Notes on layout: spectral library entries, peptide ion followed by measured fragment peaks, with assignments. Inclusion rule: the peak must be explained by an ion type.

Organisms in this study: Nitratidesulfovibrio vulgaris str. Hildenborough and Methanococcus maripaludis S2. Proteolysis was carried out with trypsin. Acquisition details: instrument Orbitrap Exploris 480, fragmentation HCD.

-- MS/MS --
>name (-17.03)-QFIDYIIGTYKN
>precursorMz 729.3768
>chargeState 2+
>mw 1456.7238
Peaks
mass_to_charge 120.081 abundance 354 label imm(F)
mass_to_charge 133.061 abundance 120 label y(1)
mass_to_charge 136.076 abundance 304 label imm(Y)
mass_to_charge 261.158 abundance 200 label y(2)
mass_to_charge 272.160 abundance 129 label IGT internal
mass_to_charge 344.198 abundance 143 label a(3)
mass_to_charge 372.193 abundance 175 label b(3)
mass_to_charge 392.184 abundance 156 label IDY internal
mass_to_charge 424.221 abundance 139 label y(3)
mass_to_charge 459.225 abundance 73 label a(4)
mass_to_charge 487.220 abundance 999 label b(4)
mass_to_charge 525.269 abundance 102 label y(4)
mass_to_charge 582.288 abundance 493 label y(5)
mass_to_charge 622.291 abundance 200 label a(5)
mass_to_charge 650.286 abundance 463 label b(5)
mass_to_charge 695.375 abundance 454 label y(6)
mass_to_charge 763.364 abundance 122 label b(6)
mass_to_charge 808.463 abundance 302 label y(7)
mass_to_charge 971.527 abundance 162 label y(8)
mass_to_charge 1086.553 abundance 227 label y(9)
Confidence in the match: fairly high